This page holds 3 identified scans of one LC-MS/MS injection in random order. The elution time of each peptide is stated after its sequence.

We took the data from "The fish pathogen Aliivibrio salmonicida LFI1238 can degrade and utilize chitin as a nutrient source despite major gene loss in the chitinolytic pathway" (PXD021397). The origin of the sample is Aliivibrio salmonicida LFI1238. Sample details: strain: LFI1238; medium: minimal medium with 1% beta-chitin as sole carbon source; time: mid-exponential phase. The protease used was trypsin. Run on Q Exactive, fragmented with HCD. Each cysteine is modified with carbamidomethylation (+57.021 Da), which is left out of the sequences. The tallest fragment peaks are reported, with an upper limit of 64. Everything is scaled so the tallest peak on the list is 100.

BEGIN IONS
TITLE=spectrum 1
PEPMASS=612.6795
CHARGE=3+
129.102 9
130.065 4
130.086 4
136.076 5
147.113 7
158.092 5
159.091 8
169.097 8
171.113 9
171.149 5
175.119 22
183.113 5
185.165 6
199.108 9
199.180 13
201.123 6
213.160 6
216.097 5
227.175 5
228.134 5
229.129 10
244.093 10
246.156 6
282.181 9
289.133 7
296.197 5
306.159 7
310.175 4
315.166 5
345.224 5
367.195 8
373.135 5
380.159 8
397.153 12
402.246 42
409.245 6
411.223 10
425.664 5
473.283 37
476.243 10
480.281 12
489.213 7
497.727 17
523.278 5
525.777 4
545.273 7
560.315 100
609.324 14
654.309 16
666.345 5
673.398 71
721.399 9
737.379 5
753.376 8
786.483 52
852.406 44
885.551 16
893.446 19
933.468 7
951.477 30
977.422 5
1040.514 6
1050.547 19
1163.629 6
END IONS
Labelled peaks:
mz,ion
175.119,y1 +R
246.156,y2 +A
345.224,y3 +V
402.246,y4 +G
473.283,y5 +A
560.315,y6 +S
673.398,y7 +I
786.483,y8 +L
885.551,y9 +V
199.108,b2 +PT
367.195,b4 +PA
480.281,b5 +L
609.324,b6 +E
666.345,b7 +G
737.379,b8 +A
852.406,b9 +D
951.477,b10 +V
1050.547,b11 +V
1163.629,b12 +L
158.092,y1-NH3
229.129,y2-NH3
933.468,b10-H2O
171.113,a2
169.097,internal PA
183.113,internal IS-H2O
185.165,internal VL-CO
199.180,internal LI-CO
201.123,internal IS
213.160,internal VL
216.097,internal SAG
227.175,internal LI
228.134,internal AGV
244.093,internal GAD
282.181,internal PAL
315.166,internal SAGV
373.135,internal EGAD
411.223,internal PALE
Candidate peptides:
1. PTPALEGADVVLISAGVAR (confidence 99%)
Recorded at 49.9 min

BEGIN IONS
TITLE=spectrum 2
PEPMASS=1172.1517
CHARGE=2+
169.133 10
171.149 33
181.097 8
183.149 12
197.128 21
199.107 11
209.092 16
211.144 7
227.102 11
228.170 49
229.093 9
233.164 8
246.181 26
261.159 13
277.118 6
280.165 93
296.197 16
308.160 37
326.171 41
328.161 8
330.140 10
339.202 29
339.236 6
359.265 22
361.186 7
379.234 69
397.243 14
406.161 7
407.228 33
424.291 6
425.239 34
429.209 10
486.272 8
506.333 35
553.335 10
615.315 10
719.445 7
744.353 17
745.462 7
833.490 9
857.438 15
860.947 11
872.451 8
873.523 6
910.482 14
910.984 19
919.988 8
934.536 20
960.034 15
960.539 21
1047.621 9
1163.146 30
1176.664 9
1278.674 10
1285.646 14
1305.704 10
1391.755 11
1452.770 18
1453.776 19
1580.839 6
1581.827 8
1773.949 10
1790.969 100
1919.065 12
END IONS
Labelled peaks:
mz,ion
246.181,y2 +VK
359.265,y3 +L
506.333,y4 +F
719.445,y6 +NV
833.490,y7 +N
934.536,y8 +T
1047.621,y9 +I
1176.664,y10 +E
1305.704,y11 +E
1452.770,y12 +F
1580.839,y13 +Q
1790.969,y15 +PL
1919.065,y16 +K
960.034,y16^2
227.102,b2 +EP
326.171,b3 +V
425.239,b4 +V
553.335,b5 +K
228.170,y2-H2O
1773.949,y15-NH3
209.092,b2-H2O
308.160,b3-H2O
407.228,b4-H2O
745.462,b7-H2O
873.523,b8-H2O
1278.674,b11-H2O
1391.755,b12-H2O
860.947,b15-H2O^2
910.482,b16-H2O^2
199.107,a2
397.243,a4
1163.146,prec-H2O^2
169.133,internal PV-CO
183.149,internal PL-CO
197.128,internal PV
211.144,internal PL
229.093,internal NN
233.164,internal FL-CO
261.159,internal FL
277.118,internal FE
296.197,internal PVV
328.161,internal NNV
330.140,internal TNN
339.202,internal PLQ
339.236,internal KPL
361.186,internal NVF
406.161,internal FEE
424.291,internal PVVK
429.209,internal TNNV
486.272,internal PLQF
615.315,internal PLQFE
744.353,internal PLQFEE
910.984,b16-H2O^2 iso1
960.539,y16^2 iso1
1453.776,y12 iso1
Candidate peptides:
1. EPVVKPLQFEEITNNVFLVK (confidence 99%)
Recorded at 51.3 min

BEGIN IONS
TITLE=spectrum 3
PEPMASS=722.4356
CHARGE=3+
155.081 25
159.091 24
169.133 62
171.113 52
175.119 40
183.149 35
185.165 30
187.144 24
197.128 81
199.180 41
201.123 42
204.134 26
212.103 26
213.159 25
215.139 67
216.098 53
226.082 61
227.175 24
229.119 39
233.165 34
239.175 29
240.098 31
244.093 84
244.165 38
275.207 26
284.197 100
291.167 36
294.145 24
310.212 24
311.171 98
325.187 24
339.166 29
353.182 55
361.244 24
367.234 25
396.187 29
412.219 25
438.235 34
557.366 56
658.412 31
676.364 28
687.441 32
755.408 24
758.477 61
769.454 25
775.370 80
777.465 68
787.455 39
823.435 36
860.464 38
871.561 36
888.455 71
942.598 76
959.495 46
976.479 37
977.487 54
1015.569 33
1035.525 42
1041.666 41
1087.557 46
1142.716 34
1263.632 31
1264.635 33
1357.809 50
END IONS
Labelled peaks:
mz,ion
275.207,y2 +KK
687.441,y6
758.477,y7 +A
871.561,y8 +I
942.598,y9 +A
1041.666,y10 +V
1142.716,y11 +T
1357.809,y13 +NT
777.465,y15^2 +PV
171.113,b2 +IG
284.197,b3 +I
311.171,internal NPV
412.219,internal TNPV
Candidate peptides:
1. IGIITNPVNTTVAIAAEVLKK (confidence 99%)
Recorded at 57.0 min